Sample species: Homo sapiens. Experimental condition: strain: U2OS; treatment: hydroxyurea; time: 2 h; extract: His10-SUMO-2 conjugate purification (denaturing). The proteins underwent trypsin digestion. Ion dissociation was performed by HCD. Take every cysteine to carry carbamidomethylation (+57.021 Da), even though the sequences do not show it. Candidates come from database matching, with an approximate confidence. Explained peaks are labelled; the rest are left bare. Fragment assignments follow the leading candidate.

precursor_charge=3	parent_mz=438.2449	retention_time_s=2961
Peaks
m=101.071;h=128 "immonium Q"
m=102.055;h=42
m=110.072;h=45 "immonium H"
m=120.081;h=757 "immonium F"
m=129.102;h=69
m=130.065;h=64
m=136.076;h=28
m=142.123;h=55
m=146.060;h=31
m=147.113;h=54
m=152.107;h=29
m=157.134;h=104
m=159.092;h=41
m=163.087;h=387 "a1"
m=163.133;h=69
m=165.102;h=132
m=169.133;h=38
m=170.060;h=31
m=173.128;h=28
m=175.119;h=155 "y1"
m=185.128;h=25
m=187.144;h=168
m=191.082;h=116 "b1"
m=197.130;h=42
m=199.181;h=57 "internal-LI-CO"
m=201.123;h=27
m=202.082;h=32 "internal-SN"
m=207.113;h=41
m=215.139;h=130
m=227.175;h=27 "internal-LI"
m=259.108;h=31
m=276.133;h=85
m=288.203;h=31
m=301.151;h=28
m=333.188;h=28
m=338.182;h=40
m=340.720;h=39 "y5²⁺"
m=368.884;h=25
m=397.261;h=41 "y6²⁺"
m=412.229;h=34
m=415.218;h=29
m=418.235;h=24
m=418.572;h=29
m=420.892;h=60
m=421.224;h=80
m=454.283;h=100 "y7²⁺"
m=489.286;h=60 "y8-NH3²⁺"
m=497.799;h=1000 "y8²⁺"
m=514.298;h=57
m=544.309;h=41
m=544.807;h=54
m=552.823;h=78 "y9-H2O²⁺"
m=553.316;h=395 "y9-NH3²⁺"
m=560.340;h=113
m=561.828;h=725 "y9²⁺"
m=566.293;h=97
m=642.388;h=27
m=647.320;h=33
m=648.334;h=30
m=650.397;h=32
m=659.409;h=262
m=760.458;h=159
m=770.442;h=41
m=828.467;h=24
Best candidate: (carb)-FQSNLIVHRR
Match confidence: 98%
Alternatives: nothing close
Chemical formula: C57H93N21O15
Calculated mass: 1311.7160 Da
Matched intensity: 60%
Cleavages seen: 6 of 9
Protein: B-cell lymphoma/leukemia 11B (BCL11B, Q9C0K0)
Position in protein: 438-447
Protein's organism: Homo sapiens